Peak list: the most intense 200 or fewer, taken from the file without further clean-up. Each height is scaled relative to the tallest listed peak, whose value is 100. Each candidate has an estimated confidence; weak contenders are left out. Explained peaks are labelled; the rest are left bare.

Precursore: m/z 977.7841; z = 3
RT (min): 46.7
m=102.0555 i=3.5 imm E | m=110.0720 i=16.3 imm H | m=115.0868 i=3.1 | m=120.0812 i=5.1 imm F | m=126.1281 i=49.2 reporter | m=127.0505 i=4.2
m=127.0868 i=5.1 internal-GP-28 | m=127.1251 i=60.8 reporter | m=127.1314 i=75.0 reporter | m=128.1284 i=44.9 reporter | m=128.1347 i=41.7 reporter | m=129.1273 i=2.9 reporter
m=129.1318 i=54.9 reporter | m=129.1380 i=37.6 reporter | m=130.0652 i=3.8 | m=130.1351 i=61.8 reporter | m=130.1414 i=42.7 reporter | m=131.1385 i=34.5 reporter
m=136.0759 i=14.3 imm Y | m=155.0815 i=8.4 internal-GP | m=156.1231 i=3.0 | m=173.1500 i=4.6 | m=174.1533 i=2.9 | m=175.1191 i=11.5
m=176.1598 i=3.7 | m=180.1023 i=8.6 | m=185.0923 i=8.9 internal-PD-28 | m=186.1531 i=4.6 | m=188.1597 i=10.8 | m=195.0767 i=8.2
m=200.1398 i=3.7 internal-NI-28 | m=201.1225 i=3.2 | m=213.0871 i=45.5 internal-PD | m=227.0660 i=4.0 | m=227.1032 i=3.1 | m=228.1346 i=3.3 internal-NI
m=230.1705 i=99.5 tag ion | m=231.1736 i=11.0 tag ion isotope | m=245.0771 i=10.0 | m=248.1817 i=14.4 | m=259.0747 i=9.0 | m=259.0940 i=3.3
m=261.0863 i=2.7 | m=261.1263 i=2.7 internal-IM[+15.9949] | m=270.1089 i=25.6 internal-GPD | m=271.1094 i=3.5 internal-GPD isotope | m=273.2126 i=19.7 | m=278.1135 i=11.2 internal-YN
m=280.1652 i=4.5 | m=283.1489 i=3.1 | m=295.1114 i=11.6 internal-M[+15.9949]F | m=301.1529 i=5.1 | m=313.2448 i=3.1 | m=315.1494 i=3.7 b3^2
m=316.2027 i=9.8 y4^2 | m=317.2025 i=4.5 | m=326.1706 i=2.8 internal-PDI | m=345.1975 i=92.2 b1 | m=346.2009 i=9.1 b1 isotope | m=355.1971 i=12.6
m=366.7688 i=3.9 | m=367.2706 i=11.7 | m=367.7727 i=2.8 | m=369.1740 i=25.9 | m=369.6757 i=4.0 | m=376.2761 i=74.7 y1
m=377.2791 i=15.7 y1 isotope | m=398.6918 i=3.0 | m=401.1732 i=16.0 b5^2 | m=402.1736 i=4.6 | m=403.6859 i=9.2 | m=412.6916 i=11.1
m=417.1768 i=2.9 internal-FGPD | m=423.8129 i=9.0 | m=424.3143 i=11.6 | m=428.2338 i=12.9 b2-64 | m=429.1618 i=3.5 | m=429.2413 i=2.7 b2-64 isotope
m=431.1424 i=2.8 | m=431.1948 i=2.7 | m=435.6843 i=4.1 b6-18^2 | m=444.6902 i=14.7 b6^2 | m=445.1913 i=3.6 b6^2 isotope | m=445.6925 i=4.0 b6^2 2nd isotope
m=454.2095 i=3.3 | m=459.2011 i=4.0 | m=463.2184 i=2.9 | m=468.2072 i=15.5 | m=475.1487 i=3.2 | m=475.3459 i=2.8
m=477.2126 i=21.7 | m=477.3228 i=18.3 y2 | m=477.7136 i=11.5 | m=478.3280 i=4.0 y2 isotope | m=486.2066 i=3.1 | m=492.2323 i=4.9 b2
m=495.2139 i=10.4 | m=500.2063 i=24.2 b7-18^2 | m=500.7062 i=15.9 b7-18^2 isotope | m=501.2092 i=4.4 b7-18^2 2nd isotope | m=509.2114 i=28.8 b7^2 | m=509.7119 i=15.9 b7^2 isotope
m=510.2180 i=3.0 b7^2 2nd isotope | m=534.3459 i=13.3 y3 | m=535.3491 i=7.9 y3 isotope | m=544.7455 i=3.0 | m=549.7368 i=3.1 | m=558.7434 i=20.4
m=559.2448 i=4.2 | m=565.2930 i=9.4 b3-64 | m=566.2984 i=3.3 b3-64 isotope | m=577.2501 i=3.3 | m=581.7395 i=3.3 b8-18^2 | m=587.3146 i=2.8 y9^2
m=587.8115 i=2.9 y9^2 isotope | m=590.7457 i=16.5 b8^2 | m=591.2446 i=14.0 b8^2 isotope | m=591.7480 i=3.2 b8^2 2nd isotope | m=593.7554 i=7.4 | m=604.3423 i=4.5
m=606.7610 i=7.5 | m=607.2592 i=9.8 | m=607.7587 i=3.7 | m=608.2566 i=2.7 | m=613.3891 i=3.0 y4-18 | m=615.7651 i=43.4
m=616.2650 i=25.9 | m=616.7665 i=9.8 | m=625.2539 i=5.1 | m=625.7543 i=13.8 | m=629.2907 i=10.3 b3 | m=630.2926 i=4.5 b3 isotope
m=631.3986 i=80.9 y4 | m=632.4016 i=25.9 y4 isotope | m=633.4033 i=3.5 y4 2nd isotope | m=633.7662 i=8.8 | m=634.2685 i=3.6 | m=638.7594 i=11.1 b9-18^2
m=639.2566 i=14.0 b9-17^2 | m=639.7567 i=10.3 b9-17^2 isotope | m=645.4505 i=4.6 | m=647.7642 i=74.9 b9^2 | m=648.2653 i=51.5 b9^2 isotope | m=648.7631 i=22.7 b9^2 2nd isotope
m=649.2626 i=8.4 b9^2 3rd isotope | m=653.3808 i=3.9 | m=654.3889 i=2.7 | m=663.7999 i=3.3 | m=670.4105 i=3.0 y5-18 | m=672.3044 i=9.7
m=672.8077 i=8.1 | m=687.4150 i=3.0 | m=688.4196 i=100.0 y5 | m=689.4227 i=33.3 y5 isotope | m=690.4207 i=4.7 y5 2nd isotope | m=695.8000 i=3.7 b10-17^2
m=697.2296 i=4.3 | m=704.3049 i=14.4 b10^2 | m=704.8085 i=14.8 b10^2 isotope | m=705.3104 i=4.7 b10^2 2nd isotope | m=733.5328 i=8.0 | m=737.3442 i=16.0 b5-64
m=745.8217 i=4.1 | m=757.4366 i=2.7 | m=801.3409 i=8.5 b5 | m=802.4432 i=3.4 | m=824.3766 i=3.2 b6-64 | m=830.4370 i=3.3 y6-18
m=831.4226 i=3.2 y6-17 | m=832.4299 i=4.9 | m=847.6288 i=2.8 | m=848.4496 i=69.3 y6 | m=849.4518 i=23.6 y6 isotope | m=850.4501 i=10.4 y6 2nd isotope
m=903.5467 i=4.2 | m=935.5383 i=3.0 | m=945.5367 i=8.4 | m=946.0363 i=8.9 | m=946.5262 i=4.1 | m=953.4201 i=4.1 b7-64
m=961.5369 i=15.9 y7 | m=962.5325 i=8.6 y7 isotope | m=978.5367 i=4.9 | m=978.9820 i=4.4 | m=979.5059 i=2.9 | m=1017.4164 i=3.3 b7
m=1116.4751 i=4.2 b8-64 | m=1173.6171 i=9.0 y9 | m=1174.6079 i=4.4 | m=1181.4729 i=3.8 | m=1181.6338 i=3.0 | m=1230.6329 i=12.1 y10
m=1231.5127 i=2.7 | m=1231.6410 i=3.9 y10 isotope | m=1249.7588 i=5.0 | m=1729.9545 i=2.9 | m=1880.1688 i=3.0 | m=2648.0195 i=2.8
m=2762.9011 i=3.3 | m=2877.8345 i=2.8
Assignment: [+229.1629]-DM[+15.9949]HGDSEYNIM[+15.9949]FGPDIC[+57.0215]GPGTK[+229.1629]
Reliability: 99%
Alternative assignments: -
Formula: C119[13C]8H193N29[15N]2O42S3
Calculated mass: 2930.3291 Da
Cleavages seen: 18 of 21
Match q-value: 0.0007
Source protein: Calreticulin (Calr, P14211)
Location: 121-142
Organism: Mus musculus
Order not fixed by the main ion series: G4-D5, M11-F12, P14-D15

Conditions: Species sampled: Mus musculus. Recorded for this sample: strain: C57BL/6 background; material: tibialis anterior muscle; health: mixed: healthy and Duchenne muscular dystrophy models; time: 80 weeks of age; multiplexed genotypes: wild type, mdx, mdx52 (3 mice each); fraction: IEF fraction 19. Digest: trypsin. Spectra from Q Exactive, fragmentation method HCD.